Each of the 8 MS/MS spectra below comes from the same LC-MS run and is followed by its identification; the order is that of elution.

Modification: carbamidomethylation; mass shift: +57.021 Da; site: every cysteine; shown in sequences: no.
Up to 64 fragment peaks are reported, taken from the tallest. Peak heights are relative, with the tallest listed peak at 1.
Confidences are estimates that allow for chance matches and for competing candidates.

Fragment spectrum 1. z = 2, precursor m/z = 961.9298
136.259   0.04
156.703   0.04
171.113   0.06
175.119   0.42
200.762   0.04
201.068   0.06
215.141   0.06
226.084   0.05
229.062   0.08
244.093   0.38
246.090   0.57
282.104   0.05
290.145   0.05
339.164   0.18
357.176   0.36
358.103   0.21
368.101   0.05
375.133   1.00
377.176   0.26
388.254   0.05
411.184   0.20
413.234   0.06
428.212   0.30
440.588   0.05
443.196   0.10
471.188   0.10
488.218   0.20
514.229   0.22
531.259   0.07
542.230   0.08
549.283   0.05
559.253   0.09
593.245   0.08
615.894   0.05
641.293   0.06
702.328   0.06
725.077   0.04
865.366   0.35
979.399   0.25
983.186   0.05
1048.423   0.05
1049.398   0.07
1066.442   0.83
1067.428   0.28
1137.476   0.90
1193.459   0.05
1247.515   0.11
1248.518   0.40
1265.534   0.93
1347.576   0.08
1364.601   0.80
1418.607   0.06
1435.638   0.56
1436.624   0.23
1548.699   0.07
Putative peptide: MNELAVQASNGTNSDTDR
Confidence: almost certain, 99%
Modified residues: none
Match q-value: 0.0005
Interpreted peaks: {"171.113": "internal AV", "175.119": "y1", "226.084": "internal NE-18", "229.062": "b2-17", "244.093": "internal NE", "246.090": "b2", "290.145": "y2", "339.164": "internal NEL-18", "357.176": "internal NEL", "358.103": "b3-17", "375.133": "b3", "428.212": "internal NELA", "471.188": "b4-17", "488.218": "b4", "531.259": "a5", "542.230": "b5-17", "559.253": "b5", "593.245": "y5", "641.293": "b6-17", "865.366": "y8", "979.399": "y9", "1048.423": "y10-18", "1066.442": "y10", "1137.476": "y11", "1247.515": "y12-18", "1248.518": "y12-17", "1265.534": "y12", "1347.576": "y13-17", "1364.601": "y13", "1418.607": "y14-17", "1435.638": "y14"}

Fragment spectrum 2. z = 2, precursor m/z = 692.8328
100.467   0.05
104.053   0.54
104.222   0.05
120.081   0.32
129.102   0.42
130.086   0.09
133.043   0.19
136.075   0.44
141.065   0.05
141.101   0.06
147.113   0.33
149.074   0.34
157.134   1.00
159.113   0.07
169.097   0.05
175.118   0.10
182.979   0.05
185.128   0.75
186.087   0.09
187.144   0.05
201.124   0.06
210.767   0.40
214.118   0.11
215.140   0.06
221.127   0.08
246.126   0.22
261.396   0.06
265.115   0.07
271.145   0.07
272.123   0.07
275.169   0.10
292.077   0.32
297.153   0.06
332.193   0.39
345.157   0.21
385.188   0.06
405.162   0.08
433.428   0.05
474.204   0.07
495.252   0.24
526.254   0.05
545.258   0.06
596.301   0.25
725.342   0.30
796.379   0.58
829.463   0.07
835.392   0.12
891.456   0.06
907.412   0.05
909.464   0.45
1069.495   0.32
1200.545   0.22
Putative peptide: ALMCLAETYGQK
Confidence: almost certain, 99%
Modified residues: only the fixed ones
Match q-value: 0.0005
Interpreted peaks: {"104.053": "Imm-M", "129.102": "y1-18", "130.086": "y1-17", "133.043": "Imm-C(cam)", "136.075": "Imm-Y", "147.113": "y1", "157.134": "a2", "185.128": "b2", "186.087": "internal GQ", "265.115": "internal TY", "275.169": "y2", "292.077": "internal MC", "332.193": "y3", "345.157": "internal CLA", "405.162": "internal LMC", "495.252": "y4", "596.301": "y5", "725.342": "y6", "796.379": "y7", "891.456": "y8-18", "909.464": "y8", "1069.495": "y9", "1200.545": "y10"}

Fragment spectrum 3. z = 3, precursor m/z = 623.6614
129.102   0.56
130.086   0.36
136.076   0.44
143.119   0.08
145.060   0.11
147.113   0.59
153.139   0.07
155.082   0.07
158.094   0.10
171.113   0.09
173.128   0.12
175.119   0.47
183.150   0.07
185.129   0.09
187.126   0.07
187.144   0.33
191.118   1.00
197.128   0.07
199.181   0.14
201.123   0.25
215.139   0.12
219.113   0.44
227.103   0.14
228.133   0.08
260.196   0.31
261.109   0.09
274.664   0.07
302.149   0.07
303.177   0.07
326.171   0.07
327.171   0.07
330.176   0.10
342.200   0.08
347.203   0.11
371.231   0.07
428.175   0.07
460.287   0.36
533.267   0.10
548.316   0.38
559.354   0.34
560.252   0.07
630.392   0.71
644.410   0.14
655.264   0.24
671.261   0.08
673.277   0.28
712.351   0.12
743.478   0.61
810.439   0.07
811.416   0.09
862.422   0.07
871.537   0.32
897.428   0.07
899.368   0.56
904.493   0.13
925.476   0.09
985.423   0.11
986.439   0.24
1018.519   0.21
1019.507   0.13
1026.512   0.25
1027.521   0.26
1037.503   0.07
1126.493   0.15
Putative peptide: TPNDTGSPEVQIAILSAR
Confidence: highly likely, 90%
Modified residues: none
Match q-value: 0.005
Interpreted peaks: {"158.094": "y1-17", "171.113": "a2", "175.119": "y1", "326.171": "internal PEV", "428.175": "b4", "559.354": "y5", "630.392": "y6", "655.264": "b7-18", "673.277": "b7", "743.478": "y7", "871.537": "y8", "899.368": "b9", "1126.493": "b11"}

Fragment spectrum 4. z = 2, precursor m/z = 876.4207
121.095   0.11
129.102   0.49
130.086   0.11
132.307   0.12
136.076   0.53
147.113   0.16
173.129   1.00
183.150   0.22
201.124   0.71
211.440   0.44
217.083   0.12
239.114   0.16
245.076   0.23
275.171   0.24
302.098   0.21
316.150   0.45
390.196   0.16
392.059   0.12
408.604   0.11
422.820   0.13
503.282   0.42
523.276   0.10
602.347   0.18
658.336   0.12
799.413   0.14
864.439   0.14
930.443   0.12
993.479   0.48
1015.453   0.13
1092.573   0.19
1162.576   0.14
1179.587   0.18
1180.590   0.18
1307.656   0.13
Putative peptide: SLDEGASVEFDVIDGAK
Confidence: almost certain, 99%
Modified residues: none
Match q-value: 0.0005
Interpreted peaks: {"129.102": "y1-18", "130.086": "y1-17", "147.113": "y1", "173.129": "a2", "201.124": "b2", "217.083": "internal DE-28", "245.076": "internal DE", "275.171": "y3", "302.098": "internal DEG", "316.150": "b3", "390.196": "y4", "503.282": "y5", "602.347": "y6", "864.439": "y8", "993.479": "y9", "1092.573": "y10", "1162.576": "y11-17", "1179.587": "y11", "1180.590": "y11 isotope", "1307.656": "y13"}

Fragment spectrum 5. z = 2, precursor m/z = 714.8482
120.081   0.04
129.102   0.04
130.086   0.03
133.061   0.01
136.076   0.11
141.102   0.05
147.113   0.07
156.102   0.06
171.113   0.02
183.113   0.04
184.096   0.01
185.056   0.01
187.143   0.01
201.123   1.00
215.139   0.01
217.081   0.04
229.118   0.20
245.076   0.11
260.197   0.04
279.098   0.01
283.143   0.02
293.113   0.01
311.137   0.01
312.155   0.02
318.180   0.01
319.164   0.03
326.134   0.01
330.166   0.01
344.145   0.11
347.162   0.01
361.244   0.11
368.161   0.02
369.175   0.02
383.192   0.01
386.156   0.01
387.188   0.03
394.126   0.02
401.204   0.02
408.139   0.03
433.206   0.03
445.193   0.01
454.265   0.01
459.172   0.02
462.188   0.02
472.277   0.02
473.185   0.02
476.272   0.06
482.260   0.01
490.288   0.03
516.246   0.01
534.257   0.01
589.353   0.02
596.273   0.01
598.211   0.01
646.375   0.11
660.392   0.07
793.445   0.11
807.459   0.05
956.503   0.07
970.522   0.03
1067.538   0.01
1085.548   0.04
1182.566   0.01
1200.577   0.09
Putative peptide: DIDEYFGLDTLK
Confidence: almost certain, 99%
Modified residues: none
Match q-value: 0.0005
Interpreted peaks: {"120.081": "Imm-F", "129.102": "y1-18", "130.086": "y1-17", "136.076": "Imm-Y", "147.113": "y1", "171.113": "internal GL", "187.143": "internal TL-28", "201.123": "a2", "215.139": "internal TL", "217.081": "internal DT", "229.118": "b2", "245.076": "internal DE", "260.197": "y2", "283.143": "internal YF-28", "293.113": "internal EY", "311.137": "internal YF", "312.155": "internal LDT-18", "318.180": "internal FGL", "326.134": "b3-18", "330.166": "internal LDT", "344.145": "b3", "361.244": "y3", "368.161": "internal YFG", "387.188": "internal GLDT", "408.139": "internal DEY", "433.206": "internal FGLD", "445.193": "a4", "473.185": "b4", "476.272": "y4", "589.353": "y5", "646.375": "y6", "793.445": "y7", "956.503": "y8", "1067.538": "y9-18", "1085.548": "y9", "1182.566": "y10-18", "1200.577": "y10"}

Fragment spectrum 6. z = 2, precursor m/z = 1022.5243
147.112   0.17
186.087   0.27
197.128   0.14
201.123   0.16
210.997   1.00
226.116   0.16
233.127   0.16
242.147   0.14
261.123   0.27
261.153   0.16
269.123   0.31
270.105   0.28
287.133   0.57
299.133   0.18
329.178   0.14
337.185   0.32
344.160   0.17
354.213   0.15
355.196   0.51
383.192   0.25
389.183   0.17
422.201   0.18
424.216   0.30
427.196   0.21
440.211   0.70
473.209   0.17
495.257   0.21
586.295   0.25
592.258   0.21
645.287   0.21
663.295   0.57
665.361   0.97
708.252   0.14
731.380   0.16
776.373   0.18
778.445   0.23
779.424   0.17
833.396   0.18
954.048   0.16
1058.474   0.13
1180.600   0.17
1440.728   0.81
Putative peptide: QGTIGFPYTTEAIGLAYNK
Confidence: almost certain, 99%
Modified residues: none
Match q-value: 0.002
Interpreted peaks: {"147.112": "y1", "186.087": "b2", "233.127": "internal PY-28", "242.147": "internal AIG", "261.123": "internal PY", "261.153": "y2", "269.123": "b3-18", "270.105": "b3-17", "287.133": "b3", "329.178": "internal GTIG", "383.192": "b4-17", "424.216": "y3", "440.211": "b5-17", "495.257": "y4", "586.295": "b6-18", "592.258": "internal PYTTE", "663.295": "internal PYTTEA", "665.361": "y6", "778.445": "y7", "1180.600": "y11", "1440.728": "y13"}

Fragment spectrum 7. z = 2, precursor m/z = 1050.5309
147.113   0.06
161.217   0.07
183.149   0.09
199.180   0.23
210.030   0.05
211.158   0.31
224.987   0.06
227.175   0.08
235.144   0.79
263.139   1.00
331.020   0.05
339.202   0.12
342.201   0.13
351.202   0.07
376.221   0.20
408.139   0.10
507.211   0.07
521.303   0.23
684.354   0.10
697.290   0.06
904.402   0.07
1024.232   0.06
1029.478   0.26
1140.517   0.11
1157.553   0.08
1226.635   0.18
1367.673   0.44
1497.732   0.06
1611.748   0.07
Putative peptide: YVILDEPIQSEEYGIGFK
Confidence: almost certain, 99%
Modified residues: none
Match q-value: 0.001
Interpreted peaks: {"147.113": "y1", "199.180": "internal IL-28", "227.175": "internal IL", "235.144": "a2", "263.139": "b2", "339.202": "internal PIQ", "342.201": "internal ILD", "351.202": "y3", "376.221": "b3", "521.303": "y5", "684.354": "y12^2", "1029.478": "y9", "1140.517": "y10-17", "1157.553": "y10", "1367.673": "y12", "1611.748": "y14"}

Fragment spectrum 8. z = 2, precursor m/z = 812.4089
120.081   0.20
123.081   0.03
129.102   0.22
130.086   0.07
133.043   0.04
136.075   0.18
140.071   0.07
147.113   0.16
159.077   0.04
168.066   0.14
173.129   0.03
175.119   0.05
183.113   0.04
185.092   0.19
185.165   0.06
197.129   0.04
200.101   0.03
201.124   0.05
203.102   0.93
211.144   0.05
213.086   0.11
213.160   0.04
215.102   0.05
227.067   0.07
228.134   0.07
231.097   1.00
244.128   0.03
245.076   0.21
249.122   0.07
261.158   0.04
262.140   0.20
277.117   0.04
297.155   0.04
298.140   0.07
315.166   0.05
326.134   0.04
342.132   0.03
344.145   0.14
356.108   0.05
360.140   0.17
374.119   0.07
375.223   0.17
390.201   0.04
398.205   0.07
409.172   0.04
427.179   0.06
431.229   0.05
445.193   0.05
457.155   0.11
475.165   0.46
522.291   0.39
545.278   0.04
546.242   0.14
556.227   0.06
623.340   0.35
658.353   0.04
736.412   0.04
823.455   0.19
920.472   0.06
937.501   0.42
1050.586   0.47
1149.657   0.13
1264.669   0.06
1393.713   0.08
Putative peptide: TEEDVINSLTFLDK
Confidence: almost certain, 99%
Modified residues: none
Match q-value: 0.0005
Interpreted peaks: {"120.081": "Imm-F", "129.102": "y1-18", "130.086": "y1-17", "147.113": "y1", "173.129": "internal SL-28", "183.113": "internal SL-18", "185.165": "internal VI-28", "201.124": "internal SL", "203.102": "a2", "213.086": "b2-18", "213.160": "internal VI", "215.102": "internal DV", "227.067": "internal ED-18", "228.134": "internal IN", "231.097": "b2", "244.128": "y2-18", "245.076": "internal ED", "249.122": "internal TF", "261.158": "internal FL", "262.140": "y2", "297.155": "internal INS-18", "315.166": "internal INS", "326.134": "internal EDV-18", "342.132": "b3-18", "344.145": "internal EDV", "356.108": "internal EED-18", "360.140": "b3", "374.119": "internal EED", "375.223": "y3", "457.155": "b4-18", "475.165": "b4", "522.291": "y4", "556.227": "b5-18", "623.340": "y5", "736.412": "y6", "823.455": "y7", "920.472": "y8-17", "937.501": "y8", "1050.586": "y9", "1149.657": "y10", "1264.669": "y11", "1393.713": "y12"}

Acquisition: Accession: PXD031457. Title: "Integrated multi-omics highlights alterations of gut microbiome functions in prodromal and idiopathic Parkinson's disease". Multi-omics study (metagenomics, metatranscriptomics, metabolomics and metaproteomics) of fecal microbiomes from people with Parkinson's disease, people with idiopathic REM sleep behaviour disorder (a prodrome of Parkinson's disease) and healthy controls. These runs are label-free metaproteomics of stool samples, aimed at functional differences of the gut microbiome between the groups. Recorded for this sample: organism: human gut metagenome; material: feces; clinical group: idiopathic REM sleep behaviour disorder. Proteins were cut into peptides with trypsin. MS/MS acquired on Q Exactive HF.